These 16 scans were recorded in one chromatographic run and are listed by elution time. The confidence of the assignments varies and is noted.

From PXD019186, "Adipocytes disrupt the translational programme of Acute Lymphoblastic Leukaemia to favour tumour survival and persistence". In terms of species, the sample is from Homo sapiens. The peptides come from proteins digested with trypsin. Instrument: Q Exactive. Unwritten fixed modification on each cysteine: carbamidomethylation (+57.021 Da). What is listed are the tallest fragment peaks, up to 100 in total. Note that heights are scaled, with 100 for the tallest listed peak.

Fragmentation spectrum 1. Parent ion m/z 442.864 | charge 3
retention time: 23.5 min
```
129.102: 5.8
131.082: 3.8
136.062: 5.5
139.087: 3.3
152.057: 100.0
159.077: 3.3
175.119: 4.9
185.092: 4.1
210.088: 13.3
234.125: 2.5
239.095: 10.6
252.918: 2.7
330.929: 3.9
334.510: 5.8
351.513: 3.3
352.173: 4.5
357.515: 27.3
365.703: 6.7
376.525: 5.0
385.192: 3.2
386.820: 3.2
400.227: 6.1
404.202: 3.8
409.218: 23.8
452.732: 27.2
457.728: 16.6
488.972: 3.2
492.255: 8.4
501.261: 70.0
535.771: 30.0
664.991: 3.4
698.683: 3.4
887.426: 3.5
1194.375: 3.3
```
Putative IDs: {"GTS[Phospho]PSSSSRPQR": "99%"}
Modified residues: phosphorylation on S3 | Monoisotopic mass: 1325.5725 Da | Organism: Homo sapiens | Observed mass: 1325.570 Da | Order taken from the database: G1-T2, S7-R9, P10-Q11
Peaks accounted for:
mz,ion
175.119,y1
400.227,y3
365.703,y6++
409.218,y7++
452.732,y8++
501.261,y9++
334.510,y9+++
159.077,b2
492.255,y9-H2O++
535.771,y10-H3PO4++
131.082,a2
185.092,internal-PS

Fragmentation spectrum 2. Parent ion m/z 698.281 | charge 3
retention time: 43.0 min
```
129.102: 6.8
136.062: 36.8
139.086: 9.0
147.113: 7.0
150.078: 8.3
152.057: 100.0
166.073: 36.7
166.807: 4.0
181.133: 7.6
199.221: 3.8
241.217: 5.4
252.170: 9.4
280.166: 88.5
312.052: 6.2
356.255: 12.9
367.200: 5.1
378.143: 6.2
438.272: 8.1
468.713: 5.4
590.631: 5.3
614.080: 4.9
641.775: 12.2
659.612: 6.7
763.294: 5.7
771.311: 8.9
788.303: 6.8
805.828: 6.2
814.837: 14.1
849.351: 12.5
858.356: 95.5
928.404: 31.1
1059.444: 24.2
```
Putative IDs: {"S[Phospho]PISSGSGGSHMSGTSSSSGMK": "90%"}
Modified residues: phosphorylation on S1 | Monoisotopic mass: 2091.8238 Da | Organism: Homo sapiens | Observed mass: 2091.821 Da | Order taken from the database: S1-I3, S5-H11, S13-M21
Peaks accounted for:
mz,ion
147.113,y1
928.404,y10
1059.444,y11
814.837,y18++
858.356,y19++
378.143,b3
129.102,y1-H2O
805.828,y18-H2O++
849.351,y19-H2O++
280.166,b3-H3PO4
367.200,b4-H3PO4
468.713,b11-H3PO4++

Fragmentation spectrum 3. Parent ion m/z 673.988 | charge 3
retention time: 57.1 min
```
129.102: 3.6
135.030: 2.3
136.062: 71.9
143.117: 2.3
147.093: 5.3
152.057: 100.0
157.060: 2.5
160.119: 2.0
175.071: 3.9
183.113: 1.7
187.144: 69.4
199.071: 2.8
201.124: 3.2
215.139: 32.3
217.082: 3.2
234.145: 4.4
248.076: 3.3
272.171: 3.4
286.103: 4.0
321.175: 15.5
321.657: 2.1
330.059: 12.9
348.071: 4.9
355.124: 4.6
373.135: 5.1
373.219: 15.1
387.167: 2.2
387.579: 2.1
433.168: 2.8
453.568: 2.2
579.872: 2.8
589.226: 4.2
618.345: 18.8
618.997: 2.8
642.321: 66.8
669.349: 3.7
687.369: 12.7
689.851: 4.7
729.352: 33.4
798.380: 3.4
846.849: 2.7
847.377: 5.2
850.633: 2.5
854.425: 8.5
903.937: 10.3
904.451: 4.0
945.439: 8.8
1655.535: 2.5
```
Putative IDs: {"TLLSESSSQSSKS[Phospho]PSLSSK": "75%"}
Observed mass: 2018.942 Da
Peaks accounted for:
mz,ion
234.145,y2
321.175,y3
618.345,y6
215.139,b2
129.102,y1-H2O
687.369,y7-H3PO4
689.851,y14-H3PO4++
854.425,y17-H3PO4++
187.144,a2

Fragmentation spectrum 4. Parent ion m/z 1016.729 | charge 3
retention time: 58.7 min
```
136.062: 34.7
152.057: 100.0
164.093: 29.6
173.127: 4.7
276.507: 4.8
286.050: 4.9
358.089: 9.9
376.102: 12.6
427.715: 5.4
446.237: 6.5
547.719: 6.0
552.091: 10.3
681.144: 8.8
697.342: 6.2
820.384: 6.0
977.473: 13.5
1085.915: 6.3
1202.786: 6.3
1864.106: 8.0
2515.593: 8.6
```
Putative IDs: {"S[Phospho]EAAAPHTDAGGGLS[Phospho]SDEEEGTSSQAEAAR": "15%", "S[Phospho]EAAAPHTDAGGGLSS[Phospho]DEEEGTSSQAEAAR": "15%", "SEAAAPHTDAGGGLS[Phospho]S[Phospho]DEEEGTSSQAEAAR": "10%", "S[Phospho]EAAAPHT[Phospho]DAGGGLSSDEEEGTSSQAEAAR": "5%"}
Localization is not certain.
Observed mass: 3047.165 Da
Peaks accounted for (top candidate):
mz,ion
446.237,y4
977.473,y10

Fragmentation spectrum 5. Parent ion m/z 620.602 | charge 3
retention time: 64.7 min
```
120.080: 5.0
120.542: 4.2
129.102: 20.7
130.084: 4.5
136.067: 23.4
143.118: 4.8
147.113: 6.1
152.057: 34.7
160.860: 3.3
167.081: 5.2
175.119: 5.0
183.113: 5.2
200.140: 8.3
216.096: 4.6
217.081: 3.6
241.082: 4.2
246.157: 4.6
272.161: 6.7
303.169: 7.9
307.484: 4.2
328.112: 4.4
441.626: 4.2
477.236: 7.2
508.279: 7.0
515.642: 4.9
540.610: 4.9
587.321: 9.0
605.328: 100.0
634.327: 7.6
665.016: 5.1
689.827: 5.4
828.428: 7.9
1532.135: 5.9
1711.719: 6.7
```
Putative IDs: {"VATLNSEEES[Phospho]DPPTYK": "55%", "VATLNS[Phospho]EEESDPPTYK": "30%"}
Localization is not certain.
Organism: Homo sapiens | Observed mass: 1858.784 Da
Peaks accounted for (top candidate):
mz,ion
147.113,y1
508.279,y4
605.328,y5
303.169,y5++
272.161,b3
129.102,y1-H2O
130.084,y1-NH3
587.321,y5-H2O
143.118,a2
217.081,internal-SE

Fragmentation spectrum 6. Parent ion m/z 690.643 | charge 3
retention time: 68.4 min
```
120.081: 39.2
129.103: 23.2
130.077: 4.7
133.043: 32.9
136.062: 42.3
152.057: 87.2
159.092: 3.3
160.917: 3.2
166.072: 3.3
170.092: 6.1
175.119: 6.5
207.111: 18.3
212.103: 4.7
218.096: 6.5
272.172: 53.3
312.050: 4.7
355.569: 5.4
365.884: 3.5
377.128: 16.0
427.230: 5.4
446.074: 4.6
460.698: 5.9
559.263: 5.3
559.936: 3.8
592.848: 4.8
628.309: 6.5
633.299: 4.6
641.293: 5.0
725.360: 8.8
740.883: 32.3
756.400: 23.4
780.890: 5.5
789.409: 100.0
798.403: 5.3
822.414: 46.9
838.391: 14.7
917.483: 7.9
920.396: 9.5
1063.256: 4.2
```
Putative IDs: {"FSCPPNFTAKPPASES[Phospho]PR": "85%", "FSCPPNFTAKPPAS[Phospho]ESPR": "5%"}
Localization is not certain.
Modified residues: phosphorylation on S16 | Monoisotopic mass: 2068.9078 Da | Organism: Homo sapiens | Observed mass: 2068.907 Da | Order taken from the database: F1-C3, P4-K10, P11-S16
Peaks accounted for (top candidate):
mz,ion
175.119,y1
272.172,y2
920.396,y8
460.698,y8++
838.391,y15++
559.263,y15+++
628.309,y6-H3PO4
725.360,y7-H3PO4
822.414,y8-H3PO4
740.883,y14-H3PO4++
789.409,y15-H3PO4++
377.128,b3-H2O
207.111,a2
212.103,internal-PN
120.081,immonium F
133.043,immonium C(cam)

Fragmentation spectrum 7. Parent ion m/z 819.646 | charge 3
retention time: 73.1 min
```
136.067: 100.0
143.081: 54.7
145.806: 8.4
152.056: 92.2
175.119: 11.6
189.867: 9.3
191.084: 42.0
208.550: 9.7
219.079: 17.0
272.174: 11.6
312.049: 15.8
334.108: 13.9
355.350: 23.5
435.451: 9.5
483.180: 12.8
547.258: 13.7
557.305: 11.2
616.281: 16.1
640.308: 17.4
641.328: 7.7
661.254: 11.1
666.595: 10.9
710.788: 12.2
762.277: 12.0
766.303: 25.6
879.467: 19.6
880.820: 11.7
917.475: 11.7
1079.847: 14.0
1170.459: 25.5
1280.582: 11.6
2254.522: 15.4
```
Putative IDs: {"SMDSYLNQSYGMDNHS[Phospho]GGGGGSR": "90%"}
Modified residues: phosphorylation on S16 | Monoisotopic mass: 2455.9159 Da | Organism: Homo sapiens | Observed mass: 2455.916 Da | Order taken from the database: S1-M2, S4-L6, N7-D13, N14-S16, G17-S22
Peaks accounted for:
mz,ion
175.119,y1
547.258,y7
483.180,y10++
880.820,y17++
219.079,b2
334.108,b3
616.281,y8-H3PO4
1170.459,y13-H3PO4
710.788,y15-H3PO4++
191.084,a2

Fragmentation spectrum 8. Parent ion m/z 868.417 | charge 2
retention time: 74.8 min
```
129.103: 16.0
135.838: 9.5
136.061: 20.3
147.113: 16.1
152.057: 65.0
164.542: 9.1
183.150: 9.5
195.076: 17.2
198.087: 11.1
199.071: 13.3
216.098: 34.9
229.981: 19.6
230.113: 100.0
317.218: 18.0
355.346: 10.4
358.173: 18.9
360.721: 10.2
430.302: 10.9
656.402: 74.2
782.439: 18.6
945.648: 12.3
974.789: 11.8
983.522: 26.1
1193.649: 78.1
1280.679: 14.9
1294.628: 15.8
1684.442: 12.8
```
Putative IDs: {"TQQSPISNGS[Phospho]PELGIK": "95%"}
Modified residues: phosphorylation on S10 | Monoisotopic mass: 1734.8189 Da | Organism: Homo sapiens | Observed mass: 1734.819 Da | Order taken from the database: T1-Q2, S4-S10, P11-E12, G14-I15
Peaks accounted for:
mz,ion
147.113,y1
317.218,y3
430.302,y4
656.402,y6
230.113,b2
358.173,b3
129.103,y1-H2O
782.439,y8-H3PO4
983.522,y10-H3PO4
1193.649,y12-H3PO4
1280.679,y13-H3PO4
198.087,internal-QS-H2O
216.098,internal-QS

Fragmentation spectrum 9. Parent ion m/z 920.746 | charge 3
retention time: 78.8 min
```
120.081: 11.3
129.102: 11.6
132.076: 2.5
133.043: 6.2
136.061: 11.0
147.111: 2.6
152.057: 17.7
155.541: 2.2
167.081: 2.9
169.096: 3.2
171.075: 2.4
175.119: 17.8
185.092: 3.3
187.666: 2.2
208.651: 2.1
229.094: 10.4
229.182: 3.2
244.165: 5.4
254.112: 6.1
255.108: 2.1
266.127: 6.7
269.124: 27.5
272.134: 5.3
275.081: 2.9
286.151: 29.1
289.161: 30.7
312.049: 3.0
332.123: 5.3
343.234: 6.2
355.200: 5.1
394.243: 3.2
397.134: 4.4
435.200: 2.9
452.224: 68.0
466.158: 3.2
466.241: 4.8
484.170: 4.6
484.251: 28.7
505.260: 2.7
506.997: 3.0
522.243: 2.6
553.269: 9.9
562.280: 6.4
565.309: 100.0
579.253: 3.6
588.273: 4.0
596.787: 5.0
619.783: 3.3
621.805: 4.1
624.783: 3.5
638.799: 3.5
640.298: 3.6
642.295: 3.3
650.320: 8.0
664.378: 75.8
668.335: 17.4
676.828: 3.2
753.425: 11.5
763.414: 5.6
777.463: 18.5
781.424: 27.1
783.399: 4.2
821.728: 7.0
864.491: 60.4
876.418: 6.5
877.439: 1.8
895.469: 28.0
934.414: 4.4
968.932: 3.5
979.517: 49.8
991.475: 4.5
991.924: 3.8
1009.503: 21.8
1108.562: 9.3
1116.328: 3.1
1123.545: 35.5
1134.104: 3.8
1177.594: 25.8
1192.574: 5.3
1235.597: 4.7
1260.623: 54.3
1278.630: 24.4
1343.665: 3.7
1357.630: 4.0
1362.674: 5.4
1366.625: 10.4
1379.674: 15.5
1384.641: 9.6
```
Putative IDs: {"ERPTPSLNNNCTTS[Phospho]EDSLVLYNR": "95%", "ERPTPSLNNNCTT[Phospho]SEDSLVLYNR": "5%"}
Localization is not certain.
Modified residues: phosphorylation on S14 | Monoisotopic mass: 2759.2222 Da | Organism: Homo sapiens | Observed mass: 2759.216 Da | Order taken from the database: E1-R2, P3-T4, P5-S6, T13-S14
Peaks accounted for (top candidate):
mz,ion
175.119,y1
289.161,y2
452.224,y3
565.309,y4
664.378,y5
777.463,y6
864.491,y7
979.517,y8
1108.562,y9
286.151,b2
484.251,b4
668.335,b6
781.424,b7
895.469,b8
1009.503,b9
505.260,b9++
1123.545,b10
562.280,b10++
642.295,b11++
1384.641,b12
272.134,y2-NH3
435.200,y3-NH3
1177.594,y10-H3PO4
1278.630,y11-H3PO4
1379.674,y12-H3PO4
269.124,b2-NH3
466.241,b4-H2O
650.320,b6-H2O
763.414,b7-H2O
877.439,b8-H2O
553.269,b10-H2O++
1366.625,b12-H2O
753.425,a7
167.081,internal-PS-H2O
185.092,internal-PS
229.094,internal-NN
275.081,internal-NC
133.043,immonium C(cam)

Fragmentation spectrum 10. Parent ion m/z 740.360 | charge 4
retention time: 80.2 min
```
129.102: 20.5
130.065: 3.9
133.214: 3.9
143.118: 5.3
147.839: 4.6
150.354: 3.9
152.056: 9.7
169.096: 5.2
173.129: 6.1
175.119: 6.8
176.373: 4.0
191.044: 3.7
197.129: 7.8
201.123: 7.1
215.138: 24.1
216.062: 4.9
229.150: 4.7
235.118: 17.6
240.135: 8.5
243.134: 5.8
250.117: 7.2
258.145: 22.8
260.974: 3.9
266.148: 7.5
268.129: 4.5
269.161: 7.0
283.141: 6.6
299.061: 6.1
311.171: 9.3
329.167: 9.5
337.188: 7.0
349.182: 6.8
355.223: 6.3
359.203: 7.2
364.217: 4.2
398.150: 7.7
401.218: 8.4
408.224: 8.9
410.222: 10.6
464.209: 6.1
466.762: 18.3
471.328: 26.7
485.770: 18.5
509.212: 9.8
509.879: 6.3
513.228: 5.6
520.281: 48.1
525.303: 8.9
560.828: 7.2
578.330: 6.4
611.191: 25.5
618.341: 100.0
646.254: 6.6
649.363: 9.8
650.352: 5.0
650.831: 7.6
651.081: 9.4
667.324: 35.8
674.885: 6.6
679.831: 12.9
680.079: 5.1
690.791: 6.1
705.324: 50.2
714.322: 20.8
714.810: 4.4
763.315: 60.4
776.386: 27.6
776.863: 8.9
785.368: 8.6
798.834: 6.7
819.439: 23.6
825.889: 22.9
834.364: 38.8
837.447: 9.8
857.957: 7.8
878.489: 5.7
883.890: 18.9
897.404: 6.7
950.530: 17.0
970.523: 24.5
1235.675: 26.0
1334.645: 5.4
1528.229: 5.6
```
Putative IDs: {"ELPPAAAIGATSLVAAPHS[Phospho]SSSSPSKDSSR": "20%", "ELPPAAAIGATSLVAAPHSS[Phospho]SSSPSKDSSR": "20%", "ELPPAAAIGATSLVAAPHSSSSS[Phospho]PSKDSSR": "20%", "ELPPAAAIGATSLVAAPHSSS[Phospho]SSPSKDSSR": "15%"}
Localization is not certain.
Observed mass: 2957.411 Da
Peaks accounted for (top candidate):
mz,ion
175.119,y1
349.182,y3
464.209,y4
776.386,y7
646.254,y12++
763.315,y14++
509.212,y14+++
798.834,y15++
883.890,y17++
679.831,y28++++
243.134,b2
650.352,b7
714.322,y14-H3PO4++
785.368,y16-H3PO4++
215.138,a2
240.135,internal-PAA
266.148,internal-PPA
311.171,internal-PAAA
337.188,internal-PPAA
408.224,internal-PPAAA
680.079,y28++++ 13C

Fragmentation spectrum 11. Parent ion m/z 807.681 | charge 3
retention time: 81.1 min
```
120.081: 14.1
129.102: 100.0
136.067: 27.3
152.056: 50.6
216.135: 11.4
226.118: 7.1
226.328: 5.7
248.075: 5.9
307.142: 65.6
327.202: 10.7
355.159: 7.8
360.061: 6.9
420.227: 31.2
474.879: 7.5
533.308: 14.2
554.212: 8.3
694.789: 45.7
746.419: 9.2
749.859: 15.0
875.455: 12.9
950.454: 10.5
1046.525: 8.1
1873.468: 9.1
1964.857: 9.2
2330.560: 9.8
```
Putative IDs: {"FS[Phospho]KPPEDDDANSYENVLICK": "45%", "FSKPPEDDDANS[Phospho]YENVLICK": "40%", "FSKPPEDDDANSY[Phospho]ENVLICK": "5%"}
Localization is not certain.
Organism: Homo sapiens | Observed mass: 2420.021 Da
Peaks accounted for (top candidate):
mz,ion
307.142,y2
420.227,y3
533.308,y4
746.419,y6
875.455,y7
129.102,y1-H2O
327.202,internal-NVL
120.081,immonium F

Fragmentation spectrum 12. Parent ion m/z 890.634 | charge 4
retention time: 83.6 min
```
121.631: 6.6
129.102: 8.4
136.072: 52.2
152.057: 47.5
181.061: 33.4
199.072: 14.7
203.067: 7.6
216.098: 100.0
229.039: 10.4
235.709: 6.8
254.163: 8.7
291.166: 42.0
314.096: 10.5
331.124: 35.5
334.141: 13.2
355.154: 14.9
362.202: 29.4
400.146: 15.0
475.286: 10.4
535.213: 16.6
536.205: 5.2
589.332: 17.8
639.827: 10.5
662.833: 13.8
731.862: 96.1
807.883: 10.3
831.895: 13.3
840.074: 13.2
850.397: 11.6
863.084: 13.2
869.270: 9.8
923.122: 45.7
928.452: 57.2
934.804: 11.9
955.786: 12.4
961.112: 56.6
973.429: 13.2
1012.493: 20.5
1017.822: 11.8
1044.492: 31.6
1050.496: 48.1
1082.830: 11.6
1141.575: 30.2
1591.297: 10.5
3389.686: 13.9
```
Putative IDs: {"SQDSYPVS[Phospho]PRPFSSPSMS[Phospho]PSHGMNIHNLASGK": "35%", "SQDSYPVSPRPFSS[Phospho]PSMS[Phospho]PSHGMNIHNLASGK": "30%", "SQDSYPVSPRPFS[Phospho]SPSMS[Phospho]PSHGMNIHNLASGK": "10%", "SQDSYPVSPRPFSSPS[Phospho]MS[Phospho]PSHGMNIHNLASGK": "5%"}
Localization is not certain.
Observed mass: 3558.507 Da
Peaks accounted for (top candidate):
mz,ion
291.166,y3
362.202,y4
475.286,y5
589.332,y6
1141.575,y11
639.827,y12++
731.862,y14++
216.098,b2
331.124,b3
129.102,y1-H2O
831.895,y16-H3PO4++
199.072,b2-NH3
314.096,b3-NH3
400.146,b4-H2O
807.883,b15-H3PO4++
203.067,internal-DS
254.163,internal-PR

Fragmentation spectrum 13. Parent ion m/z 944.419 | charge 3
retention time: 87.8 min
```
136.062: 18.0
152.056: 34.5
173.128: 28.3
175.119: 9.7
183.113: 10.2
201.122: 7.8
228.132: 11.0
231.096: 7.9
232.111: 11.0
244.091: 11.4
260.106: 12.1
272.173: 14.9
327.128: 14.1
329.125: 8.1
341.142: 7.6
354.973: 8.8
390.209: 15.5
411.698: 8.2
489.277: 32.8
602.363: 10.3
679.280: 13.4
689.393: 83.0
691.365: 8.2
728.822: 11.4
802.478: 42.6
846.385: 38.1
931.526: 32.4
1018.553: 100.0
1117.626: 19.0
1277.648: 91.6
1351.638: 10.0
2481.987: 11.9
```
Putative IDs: {"SLDNKGDT[Phospho]DGEDQVCVSEISIVTNR": "55%", "S[Phospho]LDNKGDTDGEDQVCVSEISIVTNR": "40%"}
Localization is not certain.
Organism: Homo sapiens | Observed mass: 2830.235 Da
Peaks accounted for (top candidate):
mz,ion
175.119,y1
390.209,y3
489.277,y4
602.363,y5
689.393,y6
802.478,y7
931.526,y8
1018.553,y9
1117.626,y10
1277.648,y11
201.122,b2
183.113,b2-H2O
679.280,b13-H3PO4++
173.128,a2
228.132,internal-QV
232.111,internal-VC-CO
244.091,internal-DQ
260.106,internal-VC

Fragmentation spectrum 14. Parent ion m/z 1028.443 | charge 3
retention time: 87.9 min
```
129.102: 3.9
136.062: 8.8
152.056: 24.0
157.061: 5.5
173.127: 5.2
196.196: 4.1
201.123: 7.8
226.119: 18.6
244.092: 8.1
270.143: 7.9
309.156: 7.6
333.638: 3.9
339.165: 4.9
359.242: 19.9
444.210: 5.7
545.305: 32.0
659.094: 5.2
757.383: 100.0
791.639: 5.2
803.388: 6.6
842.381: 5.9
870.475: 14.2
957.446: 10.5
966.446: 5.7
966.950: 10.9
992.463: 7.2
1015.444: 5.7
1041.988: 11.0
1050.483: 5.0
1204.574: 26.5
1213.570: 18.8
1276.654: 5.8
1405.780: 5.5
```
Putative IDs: {"LSSSSPGATVS[Phospho]PS[Phospho]SSDAEYDKLPDADLAR": "10%", "LSSSSPGATVS[Phospho]PSSS[Phospho]DAEYDKLPDADLAR": "10%", "LSSSS[Phospho]PGATVSPSSS[Phospho]DAEYDKLPDADLAR": "10%", "LSSSSPGATVS[Phospho]PSS[Phospho]SDAEYDKLPDADLAR": "10%"}
Localization is not certain.
Observed mass: 3082.307 Da
Peaks accounted for (top candidate):
mz,ion
359.242,y3
545.305,y5
757.383,y7
870.475,y8
1276.654,y11
1015.444,y18++
201.123,b2
966.446,y18-H3PO4++
270.143,b3-H2O
444.210,b5-H2O
173.127,a2
226.119,internal-PGA
966.950,y18-H3PO4++ 13C

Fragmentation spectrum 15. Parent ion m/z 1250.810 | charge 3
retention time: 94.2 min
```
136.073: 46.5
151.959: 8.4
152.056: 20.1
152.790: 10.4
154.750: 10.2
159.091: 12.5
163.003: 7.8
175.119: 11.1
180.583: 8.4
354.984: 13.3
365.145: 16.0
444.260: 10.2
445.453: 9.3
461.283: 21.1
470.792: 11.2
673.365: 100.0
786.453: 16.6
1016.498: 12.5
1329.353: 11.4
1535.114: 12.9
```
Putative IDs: {"NSYWQCSECDQAGSS[Phospho]DMEADMAMETLPDGTKR": "15%", "NSYWQCSECDQAGS[Phospho]SDMEADMAMETLPDGTKR": "15%", "NSYWQCS[Phospho]ECDQAGSSDMEADMAMETLPDGTKR": "15%", "NSYWQCSECDQAGSSDMEADMAMET[Phospho]LPDGTKR": "10%"}
Localization is not certain.
Observed mass: 3749.408 Da
Peaks accounted for (top candidate):
mz,ion
175.119,y1
461.283,y4
673.365,y6
786.453,y7
365.145,b3
444.260,y4-NH3
136.073,immonium Y
159.091,immonium W

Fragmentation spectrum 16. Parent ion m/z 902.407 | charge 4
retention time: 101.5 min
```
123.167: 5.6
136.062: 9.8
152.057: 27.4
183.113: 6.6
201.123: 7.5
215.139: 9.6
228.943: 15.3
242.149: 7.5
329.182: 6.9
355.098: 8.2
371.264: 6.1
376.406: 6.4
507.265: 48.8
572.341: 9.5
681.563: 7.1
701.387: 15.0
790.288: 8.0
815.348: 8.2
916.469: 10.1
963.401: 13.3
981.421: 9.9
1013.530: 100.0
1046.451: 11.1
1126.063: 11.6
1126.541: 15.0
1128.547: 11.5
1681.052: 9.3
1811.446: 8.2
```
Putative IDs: {"EVDPSTGELQSLQMPES[Phospho]EGPSSLDPSQEGPTGLK": "20%", "EVDPSTGELQSLQMPESEGPSS[Phospho]LDPSQEGPTGLK": "15%", "EVDPSTGELQSLQMPESEGPS[Phospho]SLDPSQEGPTGLK": "15%", "EVDPSTGELQS[Phospho]LQMPESEGPSSLDPSQEGPTGLK": "5%"}
Localization is not certain.
Observed mass: 3605.599 Da
Peaks accounted for (top candidate):
mz,ion
572.341,y6
701.387,y7
916.469,y9
1013.530,y10
507.265,y10++
1128.547,y11
1046.451,y20++
815.348,b8
201.123,a2
242.149,internal-LQ
329.182,internal-LQS